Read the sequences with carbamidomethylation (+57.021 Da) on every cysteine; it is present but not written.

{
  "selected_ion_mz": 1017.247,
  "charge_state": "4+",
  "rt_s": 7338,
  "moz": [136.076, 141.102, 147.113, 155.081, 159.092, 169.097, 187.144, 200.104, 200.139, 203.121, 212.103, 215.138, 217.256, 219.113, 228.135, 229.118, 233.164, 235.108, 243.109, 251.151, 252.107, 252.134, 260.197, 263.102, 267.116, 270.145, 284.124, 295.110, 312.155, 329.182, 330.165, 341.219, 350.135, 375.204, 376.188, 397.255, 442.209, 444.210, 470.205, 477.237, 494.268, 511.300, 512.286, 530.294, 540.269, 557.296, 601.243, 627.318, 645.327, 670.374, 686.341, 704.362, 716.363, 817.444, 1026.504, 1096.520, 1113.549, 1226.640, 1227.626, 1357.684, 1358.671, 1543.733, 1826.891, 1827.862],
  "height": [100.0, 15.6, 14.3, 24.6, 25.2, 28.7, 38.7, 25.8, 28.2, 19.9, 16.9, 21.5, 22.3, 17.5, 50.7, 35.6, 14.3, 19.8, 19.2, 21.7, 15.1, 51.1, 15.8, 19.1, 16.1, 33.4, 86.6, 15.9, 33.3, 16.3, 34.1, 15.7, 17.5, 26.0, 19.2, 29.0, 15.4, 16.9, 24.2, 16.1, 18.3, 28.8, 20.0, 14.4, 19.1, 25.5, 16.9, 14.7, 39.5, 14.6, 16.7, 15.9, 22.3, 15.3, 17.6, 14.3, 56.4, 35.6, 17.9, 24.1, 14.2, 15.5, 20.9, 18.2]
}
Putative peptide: IDTINLFPATLFDAYMVAQNPGEWMLSCQNLNHLK as its M+1 isotope 80%; or IDTINLFPATLFDAYMVAQN[Deamidated]PGEWMLSCQNLNHLK 5%
Source protein: Ceruloplasmin (CP, P00450); Position in protein: 311-345; Protein's organism: Homo sapiens; Precursor neutral mass: 4064.959 Da (M+1 peak)
Fragment assignments (top candidate): 136.076 is immonium Y; 147.113 is y1; 159.092 is immonium W; 229.118 is b2; 252.134 is internal PAT-H2O; 260.197 is y2; 270.145 is internal PAT; 284.124 is internal PGE; 312.155 is b3-H2O; 329.182 is internal TIN; 330.165 is b3; 341.219 is internal INL; 350.135 is internal DAY; 375.204 is internal NLF; 376.188 is internal LFD; 397.255 is y3; 444.210 is internal DTIN; 470.205 is internal PGEW; 477.237 is internal TLFD; 494.268 is y4-NH3; 511.300 is y4; 530.294 is internal PATLF; 540.269 is b5-NH3; 557.296 is b5; 601.243 is internal PGEWM; 645.327 is internal PATLFD; 670.374 is b6; 817.444 is b7; 1026.504 is y8; 1096.520 is y9-NH3; 1113.549 is y9; 1226.640 is y10; 1357.684 is y11; 1543.733 is y12; 1826.891 is b16

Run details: The analysed material came from Homo sapiens. Proteolysis was carried out with trypsin. Fragmentation by HCD.